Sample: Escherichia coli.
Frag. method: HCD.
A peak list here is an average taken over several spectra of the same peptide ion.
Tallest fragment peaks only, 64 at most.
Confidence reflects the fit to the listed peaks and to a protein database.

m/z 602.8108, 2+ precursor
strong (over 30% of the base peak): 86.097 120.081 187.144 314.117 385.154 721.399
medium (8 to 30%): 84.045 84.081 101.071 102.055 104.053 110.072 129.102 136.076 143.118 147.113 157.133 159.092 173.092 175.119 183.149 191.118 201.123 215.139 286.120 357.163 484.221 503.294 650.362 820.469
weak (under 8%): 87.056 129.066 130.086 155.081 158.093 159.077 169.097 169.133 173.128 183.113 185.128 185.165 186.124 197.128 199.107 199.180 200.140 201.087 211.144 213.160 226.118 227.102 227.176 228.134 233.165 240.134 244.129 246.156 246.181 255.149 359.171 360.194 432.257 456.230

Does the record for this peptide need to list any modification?
Yes, the peptide has cyclisation to pyroglutamate on Q1.

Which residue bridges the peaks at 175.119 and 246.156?
The gap equals 71.037 and corresponds to alanine (A), which has a residue mass of 71.037.

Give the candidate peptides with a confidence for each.
Q(-17.03)MAAVAFASVAR 0.99

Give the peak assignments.
a(1) = 84.045, immonium M = 104.053, immonium F = 120.081, y(1)-NH3 = 158.093, y(1) = 175.119, y(2) = 246.156, a(3) = 286.120, b(3) = 314.117, a(4) = 357.163, b(4) = 385.154, y(4) = 432.257, a(5) = 456.230, b(5) = 484.221, y(5) = 503.294, y(6) = 650.362, y(7) = 721.399, y(8) = 820.469

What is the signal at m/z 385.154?
That's b(4) at m/z 385.154, in other words the first 4 residues (QMAA), charge 1+.

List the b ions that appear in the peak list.
b3, b4 and b5.

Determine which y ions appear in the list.
y1, y2, y4, y5, y6, y7 and y8.

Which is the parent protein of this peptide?
Soluble lytic murein transglycosylase (slt, P0AGC3), residues 243 to 254.